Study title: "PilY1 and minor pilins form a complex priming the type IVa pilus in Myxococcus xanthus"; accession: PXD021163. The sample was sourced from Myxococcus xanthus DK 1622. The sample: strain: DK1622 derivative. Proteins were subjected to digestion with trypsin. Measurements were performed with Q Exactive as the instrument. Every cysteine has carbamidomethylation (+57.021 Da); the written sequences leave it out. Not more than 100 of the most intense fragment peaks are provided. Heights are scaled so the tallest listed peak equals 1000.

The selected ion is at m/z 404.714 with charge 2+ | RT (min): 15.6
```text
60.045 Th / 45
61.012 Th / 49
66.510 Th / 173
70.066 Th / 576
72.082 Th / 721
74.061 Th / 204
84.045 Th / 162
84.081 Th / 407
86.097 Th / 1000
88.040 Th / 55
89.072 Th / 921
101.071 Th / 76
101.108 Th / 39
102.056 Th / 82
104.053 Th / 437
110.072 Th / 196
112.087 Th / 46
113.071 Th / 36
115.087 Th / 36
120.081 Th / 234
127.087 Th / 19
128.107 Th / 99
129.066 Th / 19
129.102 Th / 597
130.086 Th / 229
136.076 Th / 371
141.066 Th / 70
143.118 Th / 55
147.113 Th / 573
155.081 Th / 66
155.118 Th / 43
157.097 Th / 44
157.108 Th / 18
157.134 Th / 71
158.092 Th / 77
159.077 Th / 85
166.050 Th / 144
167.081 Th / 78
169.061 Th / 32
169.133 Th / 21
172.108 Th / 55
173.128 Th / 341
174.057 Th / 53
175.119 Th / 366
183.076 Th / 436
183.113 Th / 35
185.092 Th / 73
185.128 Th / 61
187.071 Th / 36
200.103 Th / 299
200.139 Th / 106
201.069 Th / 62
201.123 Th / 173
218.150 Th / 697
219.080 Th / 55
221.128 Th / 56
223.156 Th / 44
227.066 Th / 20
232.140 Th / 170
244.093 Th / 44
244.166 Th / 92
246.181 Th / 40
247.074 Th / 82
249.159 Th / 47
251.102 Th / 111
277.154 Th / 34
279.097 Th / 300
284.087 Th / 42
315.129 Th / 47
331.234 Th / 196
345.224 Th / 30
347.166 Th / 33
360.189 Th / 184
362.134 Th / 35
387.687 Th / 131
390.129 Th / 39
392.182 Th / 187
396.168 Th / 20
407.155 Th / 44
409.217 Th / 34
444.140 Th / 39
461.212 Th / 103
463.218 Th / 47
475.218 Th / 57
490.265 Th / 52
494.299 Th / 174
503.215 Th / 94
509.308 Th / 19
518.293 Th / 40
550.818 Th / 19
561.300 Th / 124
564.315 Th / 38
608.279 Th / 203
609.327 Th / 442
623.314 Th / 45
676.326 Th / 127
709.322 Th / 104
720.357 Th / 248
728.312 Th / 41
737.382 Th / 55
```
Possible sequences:
  AQDYLAK - confident
Chemical formula: C36H57N9O12
Monoisotopic mass: 807.4127 Da
Matched intensity: 45%
Bonds covered: 6 of 6
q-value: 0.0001
Protein: Teichoic acid biosynthesis protein (MXAN_1404, Q1DCG2)
Taxon: Myxococcus xanthus
Order not fixed by the main ion series: none
Peak labels:
* 86.10 = imm(L/I)
* 218.15 = y2
* 129.10 = y1-18
* 147.11 = y1
* 609.33 = y5
* 183.08 = b2-17
* 84.08 = imm(K-17)
* 136.08 = imm(Y)
* 200.10 = b2
* 720.36 = y6-17
* 130.09 = y1-17
* 331.23 = y3
* 392.18 = internal DYL
* 360.19 = y6-18^2
* 494.30 = y4
* 201.12 = y2-17
* 84.05 = imm(Q-17)
* 200.14 = y2-18
* 101.07 = imm(Q)
* 737.38 = y6
* 172.11 = a2
* 88.04 = imm(D)
* 315.13 = b3
* 463.22 = internal DYLA
* 407.16 = internal QDY
* 101.11 = imm(K)